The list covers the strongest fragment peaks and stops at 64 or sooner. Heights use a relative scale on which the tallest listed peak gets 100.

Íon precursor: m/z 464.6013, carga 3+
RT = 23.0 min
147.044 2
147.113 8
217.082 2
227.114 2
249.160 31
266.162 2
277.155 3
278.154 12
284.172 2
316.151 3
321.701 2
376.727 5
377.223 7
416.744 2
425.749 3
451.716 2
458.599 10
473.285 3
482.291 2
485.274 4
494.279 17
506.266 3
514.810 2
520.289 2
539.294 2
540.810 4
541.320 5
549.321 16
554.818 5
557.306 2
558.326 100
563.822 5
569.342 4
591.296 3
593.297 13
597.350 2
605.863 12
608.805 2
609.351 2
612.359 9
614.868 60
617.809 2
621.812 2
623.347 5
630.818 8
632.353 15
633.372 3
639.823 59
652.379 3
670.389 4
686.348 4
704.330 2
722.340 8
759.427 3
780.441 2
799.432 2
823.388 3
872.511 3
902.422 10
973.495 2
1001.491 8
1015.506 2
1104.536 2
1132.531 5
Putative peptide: YISRLFATRHK (0.99)
Modifications: none | Chemical formula: C64H102N20O15 | Calculated monoisotopic mass: 1390.7834 Da | Backbone bonds with an ion: 9 of 10 | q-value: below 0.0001 | Source protein: Tyrosine-protein phosphatase non-receptor type 14 (PTPN14, Q15678) | Precursor neutral mass: 1390.782 Da | Order not shown by the fragments: T8-R9
Peak annotations: 147.113 = y1, 284.172 = y2, 541.320 = y4, 612.359 = y5, 759.427 = y6, 872.511 = y7, 514.810 = y8 2+, 558.326 = y9 2+, 614.868 = y10 2+, 277.155 = b2, 520.289 = b4, 633.372 = b5, 780.441 = b6, 554.818 = b9 2+, 623.347 = b10 2+, 266.162 = y2-H2O, 549.321 = y9-H2O 2+, 605.863 = y10-H2O 2+, 249.160 = a2, 458.599 = parent-H2O 3+
Apparently also in the isolation window: LPRTTTESEVMK/3 at m/z 464.58, with 278.154 = y2, 377.223 = y3, 506.266 = y4, 569.342 = b5, 593.297 = y5, 670.389 = b6, 722.340 = y6, 799.432 = b7, 823.388 = y7, 1015.506 = b9

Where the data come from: Species listed for the study: Homo sapiens and Mus musculus. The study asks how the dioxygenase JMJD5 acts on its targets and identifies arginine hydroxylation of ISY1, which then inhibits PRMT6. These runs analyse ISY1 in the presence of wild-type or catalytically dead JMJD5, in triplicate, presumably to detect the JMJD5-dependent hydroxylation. Sample details: genotype: JMJD5 catalytically dead mutant. Digest: trypsin. Instrument and fragmentation method: Orbitrap Fusion Lumos, HCD.